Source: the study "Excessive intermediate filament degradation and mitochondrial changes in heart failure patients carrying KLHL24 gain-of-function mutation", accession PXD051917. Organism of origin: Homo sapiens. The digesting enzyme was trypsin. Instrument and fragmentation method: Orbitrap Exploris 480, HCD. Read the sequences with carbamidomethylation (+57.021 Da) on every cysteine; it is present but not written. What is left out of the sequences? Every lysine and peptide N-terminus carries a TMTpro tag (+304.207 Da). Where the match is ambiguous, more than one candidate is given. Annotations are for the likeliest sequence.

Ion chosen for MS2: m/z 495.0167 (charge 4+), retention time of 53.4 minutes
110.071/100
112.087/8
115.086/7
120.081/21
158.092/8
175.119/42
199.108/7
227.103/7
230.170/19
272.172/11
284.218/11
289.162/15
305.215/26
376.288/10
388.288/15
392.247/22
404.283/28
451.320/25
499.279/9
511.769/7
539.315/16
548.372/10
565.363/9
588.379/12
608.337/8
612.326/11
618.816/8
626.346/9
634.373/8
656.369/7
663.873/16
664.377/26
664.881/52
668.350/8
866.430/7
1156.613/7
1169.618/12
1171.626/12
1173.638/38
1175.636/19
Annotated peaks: 451.320: y1+, 588.379: y2+, 499.279: y7++, 612.326: y9++, 392.247: b1+, 539.315: b2+, 626.346: b3+, 608.337: b3-H2O+, 110.071: imm H, 120.081: imm F, 305.215: cleaved tag
Peptide: SFSQPEAGGSHHK (99%)
Mods: only the fixed ones | Calculated monoisotopic mass: 1976.0361 Da | Intensity explained: 37% | Bonds covered: 7 of 12 | Order taken from the database: P5-E6, A7-H11